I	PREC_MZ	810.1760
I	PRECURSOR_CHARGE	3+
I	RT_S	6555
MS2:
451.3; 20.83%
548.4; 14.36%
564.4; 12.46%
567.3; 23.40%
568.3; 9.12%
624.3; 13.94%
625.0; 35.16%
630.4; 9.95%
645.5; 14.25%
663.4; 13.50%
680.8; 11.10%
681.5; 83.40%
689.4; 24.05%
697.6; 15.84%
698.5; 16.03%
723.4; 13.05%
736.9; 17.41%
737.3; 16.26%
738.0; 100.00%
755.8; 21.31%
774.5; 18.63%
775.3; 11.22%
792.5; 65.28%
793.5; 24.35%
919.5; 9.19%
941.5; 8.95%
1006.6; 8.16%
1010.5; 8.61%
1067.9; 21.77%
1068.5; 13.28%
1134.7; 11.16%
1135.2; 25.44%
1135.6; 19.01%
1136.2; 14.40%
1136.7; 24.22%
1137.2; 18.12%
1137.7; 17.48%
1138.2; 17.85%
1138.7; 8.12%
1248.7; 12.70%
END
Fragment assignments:
y_1 451.3
y_2 548.4
y_10++ 736.9
y_15++ 1006.6
b_3 630.4
Candidate: [TMTpro]-LLVVLDQAEVLLNRPK[TMTpro] [probable]
Modifications: a TMTpro tag on the N-terminus and a TMTpro tag on K16
Formula: C99[13C]14H196N24[15N]4O29
Theoretical neutral mass: 2427.5074 Da
Matched intensity: 8%
Bonds covered: 5 of 15
From protein: Novel STAND NTPase 1 domain-containing protein (KY5_6430, A0A291QIR0)
Position in protein: 359-374
Order not fixed by the main ion series: L2-V3, V4-D6, Q7-R14

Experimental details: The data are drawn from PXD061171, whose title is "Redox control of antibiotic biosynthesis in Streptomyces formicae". This sample is of Streptomyces formicae origin. Conditions of this sample: material: whole-cell biomass; medium: SFM agar; time: 5 days growth. Proteolysis: trypsin. MS2 spectra: CID, acquired on Orbitrap Eclipse. Fragment masses are of low resolution, good to about 0.5 m/z.